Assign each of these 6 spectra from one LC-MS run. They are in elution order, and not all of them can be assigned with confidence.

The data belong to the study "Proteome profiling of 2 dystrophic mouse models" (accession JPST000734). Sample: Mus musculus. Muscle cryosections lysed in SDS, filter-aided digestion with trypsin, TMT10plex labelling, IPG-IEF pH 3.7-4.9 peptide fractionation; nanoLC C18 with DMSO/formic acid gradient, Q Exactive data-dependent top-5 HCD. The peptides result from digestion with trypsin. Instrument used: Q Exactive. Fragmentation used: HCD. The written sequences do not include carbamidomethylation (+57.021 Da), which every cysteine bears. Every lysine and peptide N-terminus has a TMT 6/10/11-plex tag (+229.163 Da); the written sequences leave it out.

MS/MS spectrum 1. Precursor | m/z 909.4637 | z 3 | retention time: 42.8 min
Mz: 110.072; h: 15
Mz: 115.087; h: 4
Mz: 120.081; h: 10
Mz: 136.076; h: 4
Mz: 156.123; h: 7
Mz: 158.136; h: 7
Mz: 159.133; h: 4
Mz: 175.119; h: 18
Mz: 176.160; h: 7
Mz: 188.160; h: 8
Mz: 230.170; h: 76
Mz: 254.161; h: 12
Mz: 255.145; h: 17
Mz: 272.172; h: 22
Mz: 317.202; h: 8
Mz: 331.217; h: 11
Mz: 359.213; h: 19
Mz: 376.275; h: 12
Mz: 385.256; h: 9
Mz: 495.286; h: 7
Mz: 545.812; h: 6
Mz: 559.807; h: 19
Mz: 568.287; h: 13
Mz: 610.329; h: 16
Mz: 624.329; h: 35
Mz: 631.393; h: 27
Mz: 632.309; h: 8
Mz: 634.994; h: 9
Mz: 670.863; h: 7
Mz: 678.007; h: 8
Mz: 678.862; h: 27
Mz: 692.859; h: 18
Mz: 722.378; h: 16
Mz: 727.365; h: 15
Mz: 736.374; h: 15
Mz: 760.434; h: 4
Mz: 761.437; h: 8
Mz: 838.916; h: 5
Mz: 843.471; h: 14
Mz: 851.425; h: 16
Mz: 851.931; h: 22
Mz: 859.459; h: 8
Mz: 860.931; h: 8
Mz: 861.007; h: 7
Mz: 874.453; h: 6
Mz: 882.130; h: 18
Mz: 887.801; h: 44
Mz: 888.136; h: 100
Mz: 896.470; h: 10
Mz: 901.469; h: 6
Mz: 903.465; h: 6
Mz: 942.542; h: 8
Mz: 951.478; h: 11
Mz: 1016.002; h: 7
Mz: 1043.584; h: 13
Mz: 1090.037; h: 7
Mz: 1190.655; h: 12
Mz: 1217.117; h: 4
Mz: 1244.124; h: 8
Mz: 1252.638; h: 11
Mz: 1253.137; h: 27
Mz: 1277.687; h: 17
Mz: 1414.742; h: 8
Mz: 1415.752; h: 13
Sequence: ESGEKEEHSFTVM[+15.9949]EFVLPR selected as M+1
Match probability: 90%
Other possibilities: none
Modified residues: oxidation on M13
Formula: C115[13C]8H191N27[15N]2O38S
Theoretical neutral mass: 2724.3835 Da
Cleavages seen: 12 of 18
From protein: Murinoglobulin-1 (Mug1, P28665)
Matched peaks:
y1: 175.12
y2: 272.17
y3: 385.26
y5: 631.39
y6: 760.43
b1: 359.21
b4: 632.31
b5++: 495.29
b6++: 559.81
b7++: 624.33
b8++: 692.86
b9++: 736.37
y2-H2O: 254.16
y2-NH3: 255.15
y7-CH4SO: 843.47
y8-CH4SO: 942.54
y9-CH4SO: 1043.58
y10-CH4SO: 1190.66
y11-CH4SO: 1277.69
y12-CH4SO: 1414.74
b9-H2O++: 727.37
b11-H2O++: 851.43
a1: 331.22
precursor-CH4SO+++: 887.80
precursor-NH3+++: 903.47
Imm-H: 110.07
Imm-F: 120.08
cleaved tag: 230.17
y6 isotope: 761.44
b11-H2O++ isotope: 851.93
precursor-CH4SO+++ isotope: 888.14
y12-CH4SO isotope: 1415.75

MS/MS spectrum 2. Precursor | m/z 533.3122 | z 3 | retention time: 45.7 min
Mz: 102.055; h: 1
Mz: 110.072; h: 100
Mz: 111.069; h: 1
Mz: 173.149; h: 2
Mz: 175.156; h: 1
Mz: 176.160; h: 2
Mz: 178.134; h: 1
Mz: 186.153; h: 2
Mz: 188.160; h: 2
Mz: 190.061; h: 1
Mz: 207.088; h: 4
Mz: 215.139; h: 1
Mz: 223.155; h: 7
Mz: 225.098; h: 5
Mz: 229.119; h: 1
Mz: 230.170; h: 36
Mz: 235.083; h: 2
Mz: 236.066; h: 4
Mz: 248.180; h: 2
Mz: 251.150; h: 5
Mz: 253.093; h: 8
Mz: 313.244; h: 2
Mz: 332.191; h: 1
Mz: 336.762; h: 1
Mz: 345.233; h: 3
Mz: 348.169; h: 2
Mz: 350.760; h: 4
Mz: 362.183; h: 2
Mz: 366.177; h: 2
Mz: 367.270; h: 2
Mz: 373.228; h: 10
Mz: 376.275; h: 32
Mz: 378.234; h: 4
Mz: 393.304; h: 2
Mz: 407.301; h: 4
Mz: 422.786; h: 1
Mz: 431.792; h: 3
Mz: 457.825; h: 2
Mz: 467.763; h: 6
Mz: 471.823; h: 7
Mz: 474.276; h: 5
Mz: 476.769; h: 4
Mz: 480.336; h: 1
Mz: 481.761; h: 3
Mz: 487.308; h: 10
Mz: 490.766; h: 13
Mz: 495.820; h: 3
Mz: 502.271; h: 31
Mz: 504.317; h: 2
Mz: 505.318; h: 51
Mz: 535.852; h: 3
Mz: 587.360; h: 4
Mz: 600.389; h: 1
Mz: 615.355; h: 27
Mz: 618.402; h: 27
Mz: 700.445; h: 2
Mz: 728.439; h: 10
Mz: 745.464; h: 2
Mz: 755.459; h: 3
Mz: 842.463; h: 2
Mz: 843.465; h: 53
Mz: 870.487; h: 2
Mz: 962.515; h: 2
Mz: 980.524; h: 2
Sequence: E[+14.0157]ELLDHLEK
Match probability: 90%
Other possibilities: none
Modified residues: methylation on E1
Formula: C66[13C]8H122N14[15N]2O22
Theoretical neutral mass: 1596.9129 Da
Cleavages seen: 8 of 8
From protein: Tropomodulin-1 (Tmod1, P49813)
Matched peaks:
y1: 376.28
y2: 505.32
y3: 618.40
y4: 755.46
y4++: 378.23
y5: 870.49
b1: 373.23
b2: 502.27
b3: 615.36
b4: 728.44
b5: 843.47
b6: 980.52
b6++: 490.77
y2-H2O: 487.31
y3-H2O: 600.39
b6-H2O: 962.52
b6-H2O++: 481.76
a1: 345.23
a2: 474.28
a3: 587.36
a4: 700.45
internal-HL-CO: 223.16
internal-DH-CO: 225.10
internal-LD: 229.12
internal-HL: 251.15
internal-DH: 253.09
internal-LDH: 366.18
Imm-E: 102.06
Imm-H: 110.07
cleaved tag: 230.17

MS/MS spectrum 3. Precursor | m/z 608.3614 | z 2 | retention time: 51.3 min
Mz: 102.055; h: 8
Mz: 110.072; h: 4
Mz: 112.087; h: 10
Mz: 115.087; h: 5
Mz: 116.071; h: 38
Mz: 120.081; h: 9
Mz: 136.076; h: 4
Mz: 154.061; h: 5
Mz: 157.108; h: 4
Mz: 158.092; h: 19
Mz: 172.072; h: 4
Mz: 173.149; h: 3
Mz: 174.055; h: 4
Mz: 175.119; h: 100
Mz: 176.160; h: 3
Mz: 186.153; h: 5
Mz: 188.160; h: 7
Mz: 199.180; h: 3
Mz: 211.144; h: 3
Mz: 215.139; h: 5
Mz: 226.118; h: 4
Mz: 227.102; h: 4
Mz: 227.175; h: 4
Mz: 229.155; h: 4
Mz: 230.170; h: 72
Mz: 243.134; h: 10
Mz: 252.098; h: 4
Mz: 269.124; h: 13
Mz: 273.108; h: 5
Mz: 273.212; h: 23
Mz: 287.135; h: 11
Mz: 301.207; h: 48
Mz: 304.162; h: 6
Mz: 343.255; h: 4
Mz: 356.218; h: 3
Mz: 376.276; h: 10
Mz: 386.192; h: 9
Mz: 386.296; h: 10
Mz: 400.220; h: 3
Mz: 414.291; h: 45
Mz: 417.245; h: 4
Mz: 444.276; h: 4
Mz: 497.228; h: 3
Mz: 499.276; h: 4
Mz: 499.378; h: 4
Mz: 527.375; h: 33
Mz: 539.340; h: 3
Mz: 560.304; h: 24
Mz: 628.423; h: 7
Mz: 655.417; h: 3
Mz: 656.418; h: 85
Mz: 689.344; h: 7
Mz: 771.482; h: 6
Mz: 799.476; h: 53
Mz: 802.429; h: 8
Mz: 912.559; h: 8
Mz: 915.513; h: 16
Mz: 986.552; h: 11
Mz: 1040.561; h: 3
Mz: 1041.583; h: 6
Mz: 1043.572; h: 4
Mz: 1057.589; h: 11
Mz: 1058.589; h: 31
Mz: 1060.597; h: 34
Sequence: ALLEE[+14.0157]IER
Match probability: 90%
Other possibilities: none
Modified residues: methylation on E5
Formula: C51[13C]4H95N12[15N]O17
Theoretical neutral mass: 1214.7073 Da
Cleavages seen: 7 of 7
Matched peaks:
y1: 175.12
y2: 304.16
y3: 417.25
y4: 560.30
y5: 689.34
y6: 802.43
y7: 915.51
b1: 301.21
b2: 414.29
b3: 527.38
b4: 656.42
b5: 799.48
b6: 912.56
y1-H2O: 157.11
y1-NH3: 158.09
y2-NH3: 287.14
y3-NH3: 400.22
a1: 273.21
a2: 386.30
a3: 499.38
a4: 628.42
a5: 771.48
internal-LL-CO: 199.18
internal-LE-CO: 215.14
internal-LL: 227.18
internal-LE: 243.13
internal-EE[+14.0157]: 273.11
internal-LLE: 356.22
internal-LEE[+14.0157]: 386.19
internal-LLEE[+14.0157]: 499.28
Imm-E: 102.06
Imm-R-NH3: 112.09
cleaved tag: 230.17

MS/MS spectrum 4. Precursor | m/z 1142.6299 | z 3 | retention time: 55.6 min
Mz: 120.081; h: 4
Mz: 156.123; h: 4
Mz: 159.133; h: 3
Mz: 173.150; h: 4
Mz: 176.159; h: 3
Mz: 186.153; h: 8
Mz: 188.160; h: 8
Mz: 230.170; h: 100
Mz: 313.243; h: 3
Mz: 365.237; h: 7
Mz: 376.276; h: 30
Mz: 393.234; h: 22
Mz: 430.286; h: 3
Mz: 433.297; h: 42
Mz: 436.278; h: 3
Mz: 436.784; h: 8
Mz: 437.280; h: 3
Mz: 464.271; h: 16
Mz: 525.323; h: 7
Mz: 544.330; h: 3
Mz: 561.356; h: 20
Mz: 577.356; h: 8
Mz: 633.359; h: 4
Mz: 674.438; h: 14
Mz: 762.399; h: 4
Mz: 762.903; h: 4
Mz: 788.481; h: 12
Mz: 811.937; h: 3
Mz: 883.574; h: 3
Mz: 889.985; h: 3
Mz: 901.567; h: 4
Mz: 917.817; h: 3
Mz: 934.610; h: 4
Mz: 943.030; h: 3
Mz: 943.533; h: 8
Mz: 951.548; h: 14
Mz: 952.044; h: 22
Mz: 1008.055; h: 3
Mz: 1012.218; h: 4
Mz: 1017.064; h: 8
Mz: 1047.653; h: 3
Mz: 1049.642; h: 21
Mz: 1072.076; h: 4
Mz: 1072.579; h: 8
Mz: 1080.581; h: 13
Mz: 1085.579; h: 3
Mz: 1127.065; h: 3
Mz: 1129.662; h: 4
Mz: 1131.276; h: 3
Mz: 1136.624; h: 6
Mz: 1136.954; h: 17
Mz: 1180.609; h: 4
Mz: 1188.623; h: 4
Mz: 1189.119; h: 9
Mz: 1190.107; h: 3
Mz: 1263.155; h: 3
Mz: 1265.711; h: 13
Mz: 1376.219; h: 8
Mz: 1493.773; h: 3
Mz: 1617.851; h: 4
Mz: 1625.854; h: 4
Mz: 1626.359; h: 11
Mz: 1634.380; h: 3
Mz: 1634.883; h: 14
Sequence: YALKDTDEEVREFLQNNLNLQGK selected as M+1
Match probability: 99%
Other possibilities: none
Modified residues: only the fixed ones
Formula: C143[13C]12H249N36[15N]3O47
Theoretical neutral mass: 3423.8607 Da
Cleavages seen: 16 of 22
From protein: Ryanodine receptor 1 (Ryr1, E9PZQ0)
Matched peaks:
y1: 376.28
y2: 433.30
y3: 561.36
y4: 674.44
y5: 788.48
y6: 901.57
y8: 1129.66
y14++: 951.55
y16++: 1080.58
y18++: 1188.62
b1: 393.23
b2: 464.27
b3: 577.36
b4: 934.61
b5: 1049.64
b5++: 525.32
b7: 1265.71
b7++: 633.36
b9++: 762.40
b10++: 811.94
b11++: 889.99
b19++: 1376.22
y3-NH3: 544.33
y14-NH3++: 943.03
y16-NH3++: 1072.08
a1: 365.24
a2: 436.28
precursor-NH3+++: 1136.62
Imm-F: 120.08
cleaved tag: 230.17
b9++ isotope: 762.90
y14-NH3++ isotope: 943.53
y14++ isotope: 952.04
y16-NH3++ isotope: 1072.58
precursor-NH3+++ isotope: 1136.95
y18++ isotope: 1189.12

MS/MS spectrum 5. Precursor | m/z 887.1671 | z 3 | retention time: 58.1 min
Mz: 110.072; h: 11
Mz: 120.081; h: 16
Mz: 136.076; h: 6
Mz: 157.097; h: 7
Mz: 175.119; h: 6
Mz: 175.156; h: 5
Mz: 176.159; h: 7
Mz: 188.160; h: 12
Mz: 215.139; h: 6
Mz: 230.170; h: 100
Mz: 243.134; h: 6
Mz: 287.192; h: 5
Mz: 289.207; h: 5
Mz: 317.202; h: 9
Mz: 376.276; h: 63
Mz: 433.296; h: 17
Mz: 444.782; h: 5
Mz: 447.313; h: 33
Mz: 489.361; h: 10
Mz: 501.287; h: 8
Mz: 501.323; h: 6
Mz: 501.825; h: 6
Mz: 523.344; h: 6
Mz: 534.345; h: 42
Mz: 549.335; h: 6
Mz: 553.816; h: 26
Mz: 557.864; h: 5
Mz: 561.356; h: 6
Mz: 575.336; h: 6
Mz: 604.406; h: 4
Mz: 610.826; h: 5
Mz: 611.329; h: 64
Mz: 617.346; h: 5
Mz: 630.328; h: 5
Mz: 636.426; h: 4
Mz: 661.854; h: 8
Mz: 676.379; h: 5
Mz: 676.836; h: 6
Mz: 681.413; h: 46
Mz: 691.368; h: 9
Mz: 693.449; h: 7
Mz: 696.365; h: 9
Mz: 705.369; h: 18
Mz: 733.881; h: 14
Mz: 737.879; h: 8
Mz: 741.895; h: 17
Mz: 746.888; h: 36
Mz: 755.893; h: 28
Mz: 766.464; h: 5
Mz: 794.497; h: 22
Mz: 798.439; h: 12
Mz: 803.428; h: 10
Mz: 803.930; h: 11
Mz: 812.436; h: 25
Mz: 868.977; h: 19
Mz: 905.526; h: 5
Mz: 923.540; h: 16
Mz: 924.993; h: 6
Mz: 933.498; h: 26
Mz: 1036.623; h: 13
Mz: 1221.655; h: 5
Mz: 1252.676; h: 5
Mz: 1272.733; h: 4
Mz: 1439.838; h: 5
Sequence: SVW[+31.9898]KDDTSTILELFSAK
Match probability: 85%
Other possibilities: other, probability 15%
Modified residues: dioxidation on W3
Formula: C112[13C]12H198N23[15N]3O37
Theoretical neutral mass: 2658.4725 Da
Cleavages seen: 13 of 16
From protein: Titin (Ttn, A2ASS6)
Matched peaks:
y1: 376.28
y2: 447.31
y3: 534.35
y4: 681.41
y5: 794.50
y6: 923.54
y7: 1036.62
b1: 317.20
b5++: 553.82
b6: 1221.66
b6++: 611.33
b7++: 661.85
b8++: 705.37
b9++: 755.89
b10++: 812.44
b11++: 868.98
b12++: 933.50
y6-H2O: 905.53
b8-H2O++: 696.37
b9-H2O++: 746.89
b10-H2O++: 803.43
b10-NH3++: 803.93
b12-NH3++: 924.99
a1: 289.21
internal-TI: 215.14
internal-LE: 243.13
Imm-F: 120.08
cleaved tag: 230.17

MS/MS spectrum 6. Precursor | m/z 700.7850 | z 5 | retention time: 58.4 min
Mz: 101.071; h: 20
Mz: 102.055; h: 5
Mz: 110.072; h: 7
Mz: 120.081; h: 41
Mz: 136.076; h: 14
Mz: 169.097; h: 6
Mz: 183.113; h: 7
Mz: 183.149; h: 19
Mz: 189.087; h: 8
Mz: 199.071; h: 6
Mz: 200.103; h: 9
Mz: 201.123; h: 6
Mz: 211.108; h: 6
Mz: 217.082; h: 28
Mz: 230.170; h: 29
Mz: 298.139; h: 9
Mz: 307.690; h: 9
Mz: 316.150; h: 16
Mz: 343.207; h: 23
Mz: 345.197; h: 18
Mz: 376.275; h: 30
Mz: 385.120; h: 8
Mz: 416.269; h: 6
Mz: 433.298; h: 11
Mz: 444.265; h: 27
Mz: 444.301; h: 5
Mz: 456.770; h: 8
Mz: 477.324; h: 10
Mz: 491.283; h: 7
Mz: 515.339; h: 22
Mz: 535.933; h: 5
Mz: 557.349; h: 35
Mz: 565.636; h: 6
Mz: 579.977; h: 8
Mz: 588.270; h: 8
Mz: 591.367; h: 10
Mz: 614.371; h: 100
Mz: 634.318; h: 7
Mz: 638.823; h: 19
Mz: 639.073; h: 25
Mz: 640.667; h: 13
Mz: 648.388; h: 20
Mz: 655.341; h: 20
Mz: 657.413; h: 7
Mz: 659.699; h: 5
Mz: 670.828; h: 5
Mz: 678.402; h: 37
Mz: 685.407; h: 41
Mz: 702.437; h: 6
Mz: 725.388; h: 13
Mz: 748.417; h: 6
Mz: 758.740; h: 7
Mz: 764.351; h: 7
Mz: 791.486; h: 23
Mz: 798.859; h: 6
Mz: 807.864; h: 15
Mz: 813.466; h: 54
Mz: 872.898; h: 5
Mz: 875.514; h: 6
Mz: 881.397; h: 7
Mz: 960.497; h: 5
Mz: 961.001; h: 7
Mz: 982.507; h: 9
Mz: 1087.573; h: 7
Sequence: DVLGAQVSEVVPLPEHGVSVVFVNLGNTK with a potassium ion in place of a proton (+37.956 Da) (unlocalised)
Match probability: 40%
Other possibilities: other, probability 60%
Matched peaks:
y1: 376.28
y2: 477.32
y3: 591.37
y4: 648.39
y6: 875.51
y16++: 982.51
y16+++: 655.34
y18++: 1087.57
y18+++: 725.39
b1: 345.20
b2: 444.27
b3: 557.35
b4: 614.37
b5: 685.41
b6: 813.47
b16-H2O++: 960.50
a2: 416.27
a5: 657.41
internal-SE-CO: 189.09
internal-SE-H2O: 199.07
internal-AQ: 200.10
internal-SE: 217.08
internal-VSE-H2O: 298.14
internal-VSE: 316.15
Imm-Q: 101.07
Imm-E: 102.06
Imm-H: 110.07
Imm-F: 120.08
cleaved tag: 230.17
b16-H2O++ isotope: 961.00